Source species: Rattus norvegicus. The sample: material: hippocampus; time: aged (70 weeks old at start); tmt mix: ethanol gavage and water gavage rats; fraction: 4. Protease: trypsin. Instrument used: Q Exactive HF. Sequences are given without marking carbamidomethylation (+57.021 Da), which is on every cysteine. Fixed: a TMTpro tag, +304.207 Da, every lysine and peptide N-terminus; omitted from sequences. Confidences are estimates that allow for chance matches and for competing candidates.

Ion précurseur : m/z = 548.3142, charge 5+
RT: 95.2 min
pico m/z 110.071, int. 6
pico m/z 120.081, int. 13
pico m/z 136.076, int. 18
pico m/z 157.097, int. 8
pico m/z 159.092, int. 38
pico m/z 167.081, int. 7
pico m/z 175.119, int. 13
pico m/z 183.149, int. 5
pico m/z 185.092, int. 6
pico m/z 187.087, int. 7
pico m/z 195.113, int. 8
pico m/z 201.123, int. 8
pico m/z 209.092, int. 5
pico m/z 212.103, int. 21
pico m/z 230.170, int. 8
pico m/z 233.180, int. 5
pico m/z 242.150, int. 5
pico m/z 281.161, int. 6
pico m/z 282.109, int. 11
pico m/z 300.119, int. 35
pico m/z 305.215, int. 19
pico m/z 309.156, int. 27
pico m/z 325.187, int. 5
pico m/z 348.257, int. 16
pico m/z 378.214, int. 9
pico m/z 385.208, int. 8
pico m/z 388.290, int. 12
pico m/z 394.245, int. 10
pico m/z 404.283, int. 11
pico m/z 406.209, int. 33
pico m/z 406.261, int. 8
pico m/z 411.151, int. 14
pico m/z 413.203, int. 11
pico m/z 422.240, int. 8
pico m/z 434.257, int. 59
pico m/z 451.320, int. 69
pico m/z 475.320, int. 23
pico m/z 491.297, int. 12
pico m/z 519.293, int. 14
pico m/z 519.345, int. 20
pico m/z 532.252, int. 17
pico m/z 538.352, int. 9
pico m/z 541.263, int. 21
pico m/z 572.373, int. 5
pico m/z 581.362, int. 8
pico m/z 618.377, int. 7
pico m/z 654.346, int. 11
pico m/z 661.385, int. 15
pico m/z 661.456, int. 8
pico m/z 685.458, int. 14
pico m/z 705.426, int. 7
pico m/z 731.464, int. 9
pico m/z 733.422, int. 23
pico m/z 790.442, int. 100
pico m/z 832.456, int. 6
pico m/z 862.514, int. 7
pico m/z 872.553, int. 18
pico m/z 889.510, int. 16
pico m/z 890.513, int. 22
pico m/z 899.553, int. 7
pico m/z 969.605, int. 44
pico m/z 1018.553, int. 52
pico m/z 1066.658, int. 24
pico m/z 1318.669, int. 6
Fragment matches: internal GV (157.097), W immonium (159.092), internal PS-H2O (167.081), internal PS (185.092), internal PP (195.113), internal PN (212.103), internal LQ (242.150), internal PSD-H2O (282.109), internal PSD (300.119), cleaved tag (305.215), internal PPN (309.156), internal PNL (325.187), internal PPPN (406.209), a1 (406.261), internal VEPS (413.203), internal PPNL (422.240), b1 (434.257), y1 (451.320), internal PPPNL (519.293), a2 (519.345), internal PSDLQ (541.263), internal PSDLQI (654.346), y3 (661.456), a3 (705.426), b3 (733.422), b4 (790.442), y5 (872.553), b5 (889.510), y6 (969.605), b6 (1018.553), y7 (1066.658)
Sequence: EIWGVEPSDLQIPPPNLPK
Estimated probability: 0.99
Close rivals: none close
Modified residues: only the fixed ones
Source protein: Alpha-1,4 glucan phosphorylase (Pygb, A0A8I6G9W3)
Protein positions: 824-842
Taxon: Rattus norvegicus
Order not shown by the fragments: I2-W3, P7-I12, P15-N16, L17-P18